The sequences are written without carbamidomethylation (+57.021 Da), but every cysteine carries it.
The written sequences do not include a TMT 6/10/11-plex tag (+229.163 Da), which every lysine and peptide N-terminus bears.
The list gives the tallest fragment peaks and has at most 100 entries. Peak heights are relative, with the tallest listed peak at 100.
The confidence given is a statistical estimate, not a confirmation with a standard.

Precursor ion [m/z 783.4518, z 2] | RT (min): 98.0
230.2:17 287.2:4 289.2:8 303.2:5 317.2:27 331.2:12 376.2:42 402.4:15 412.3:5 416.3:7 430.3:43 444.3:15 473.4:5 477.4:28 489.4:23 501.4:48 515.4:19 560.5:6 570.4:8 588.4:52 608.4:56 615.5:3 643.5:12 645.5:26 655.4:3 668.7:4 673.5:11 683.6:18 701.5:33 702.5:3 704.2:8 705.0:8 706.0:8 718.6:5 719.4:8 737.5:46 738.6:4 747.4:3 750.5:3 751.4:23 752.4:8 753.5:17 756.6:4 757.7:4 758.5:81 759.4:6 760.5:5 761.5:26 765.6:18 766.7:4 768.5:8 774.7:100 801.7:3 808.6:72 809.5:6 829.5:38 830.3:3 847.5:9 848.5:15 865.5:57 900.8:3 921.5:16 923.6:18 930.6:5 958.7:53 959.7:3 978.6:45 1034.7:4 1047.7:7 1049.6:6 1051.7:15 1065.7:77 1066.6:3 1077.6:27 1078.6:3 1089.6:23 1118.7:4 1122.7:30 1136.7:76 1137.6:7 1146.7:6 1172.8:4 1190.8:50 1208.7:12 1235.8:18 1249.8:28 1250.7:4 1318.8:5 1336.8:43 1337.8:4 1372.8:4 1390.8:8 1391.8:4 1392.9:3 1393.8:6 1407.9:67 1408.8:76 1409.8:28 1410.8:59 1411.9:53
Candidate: SIASLQEMTK
How sure: 99%
Other contenders: -
Formula: C62[13C]8H122N14[15N]2O21S
Theoretical neutral mass: 1564.8900 Da
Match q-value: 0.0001
Source protein: Protein NPAT (NPAT, Q14207)
Protein's organism: Homo sapiens
Observed mass: 1564.889 Da
Peak assignments:
  774.7 precursor-H2O++
  1065.7 y7+
  1136.7 y8+
  865.5 y5+
  608.4 y3+
  958.7 b7+
  588.4 b4+
  1190.8 b9+
  501.4 b3+
  737.5 y4+
  978.6 y6+
  430.3 b2+
  376.2 y1+
  829.5 b6+
  701.5 b5+
  1249.8 y9+
  477.4 y2+
  317.2 b1+
  1089.6 b8+
  683.6 b5-H2O+
  402.4 a2+
  848.5 y5-NH3+
  673.5 a5+
  847.5 y5-H2O+
  570.4 b4-H2O+
  289.2 a1+
  719.4 y4-H2O+
  1137.6 y8+ iso1
  1047.7 y7-H2O+
  930.6 a7+
  412.3 b2-H2O+
  473.4 a3+
  1172.8 b9-H2O+
  1118.7 y8-H2O+
  1250.7 y9+ iso1
  738.6 y4+ iso1
  1066.6 y7+ iso1
  959.7 b7+ iso1
  702.5 b5+ iso1

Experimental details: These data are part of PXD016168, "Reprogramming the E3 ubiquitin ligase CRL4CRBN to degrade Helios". Derived from Homo sapiens. Sample conditions: run type: fraction series; strain: Jurkat; material: cells; health: T-cell acute lymphoblastic leukemia cell line; time: 4 hours; tmt channels: vehicle (DMSO) x3, ALV1 1 µM, ALV2 1 µM; fraction: 11. The proteins had been digested by trypsin. MS/MS on Orbitrap Fusion Lumos, fragmentation by CID. Fragments were measured at unit resolution, so match them within 0.5 m/z.